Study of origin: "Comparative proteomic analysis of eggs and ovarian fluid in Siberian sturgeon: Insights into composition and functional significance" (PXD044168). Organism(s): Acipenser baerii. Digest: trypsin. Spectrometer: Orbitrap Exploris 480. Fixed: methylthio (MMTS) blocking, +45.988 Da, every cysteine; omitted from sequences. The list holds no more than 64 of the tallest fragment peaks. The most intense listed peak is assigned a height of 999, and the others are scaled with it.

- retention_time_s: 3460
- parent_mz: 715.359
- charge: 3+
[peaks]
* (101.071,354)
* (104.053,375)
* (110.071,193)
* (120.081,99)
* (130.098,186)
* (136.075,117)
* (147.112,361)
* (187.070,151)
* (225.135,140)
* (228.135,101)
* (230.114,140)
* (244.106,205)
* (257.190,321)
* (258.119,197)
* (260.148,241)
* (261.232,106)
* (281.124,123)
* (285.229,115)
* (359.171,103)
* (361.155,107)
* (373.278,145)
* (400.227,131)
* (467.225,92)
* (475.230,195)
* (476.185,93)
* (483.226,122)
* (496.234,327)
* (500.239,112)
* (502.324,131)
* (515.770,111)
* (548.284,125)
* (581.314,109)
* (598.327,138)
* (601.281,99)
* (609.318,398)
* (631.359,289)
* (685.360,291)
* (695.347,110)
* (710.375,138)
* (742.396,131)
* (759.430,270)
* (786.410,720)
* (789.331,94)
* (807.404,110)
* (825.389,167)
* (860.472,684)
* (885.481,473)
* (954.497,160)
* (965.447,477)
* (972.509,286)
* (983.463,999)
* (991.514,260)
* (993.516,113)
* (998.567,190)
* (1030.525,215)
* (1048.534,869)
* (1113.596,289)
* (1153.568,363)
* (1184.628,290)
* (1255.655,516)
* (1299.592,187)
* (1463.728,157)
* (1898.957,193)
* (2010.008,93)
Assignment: NMLHITDTGIGMTQEELIK (prob. 99%)
Calculated mass: 2143.0653 Da
Intensity explained: 54%
Source protein: Endoplasmin (EOD39_2125, A0A444U453)
Position in protein: 129-147
Measured neutral mass: 2143.055 Da
Order taken from the database: N1-L3, T8-G9
Peak annotations: 147.112: y1 | 373.278: y3 | 502.324: y4 | 631.359: y5 | 759.430: y6 | 860.472: y7 | 991.514: y8 | 1048.534: y9 | 581.314: y10++ | 359.171: b3 | 496.234: b4 | 609.318: b5 | 710.375: b6 | 825.389: b7 | 983.463: b9 | 1153.568: b11 | 742.396: y6-NH3 | 1030.525: y9-H2O | 515.770: y9-H2O++ | 965.447: b9-H2O | 483.226: b9-H2O++ | 228.135: int. GIG | 230.114: int. TQ | 361.155: int. MTQ | 467.225: int. HITD | 500.239: int. QEEL | 101.071: imm. Q | 104.053: imm. M | 110.071: imm. H
Further peaks fit a co-eluting peptide: ADQDTMQVAADIVTSSHVQK (3+), giving 187.070: b2 | 598.327: y5 | 685.360: y6 | 786.410: y7 | 885.481: y8 | 998.567: y9 | 1113.596: y10 | 1184.628: y11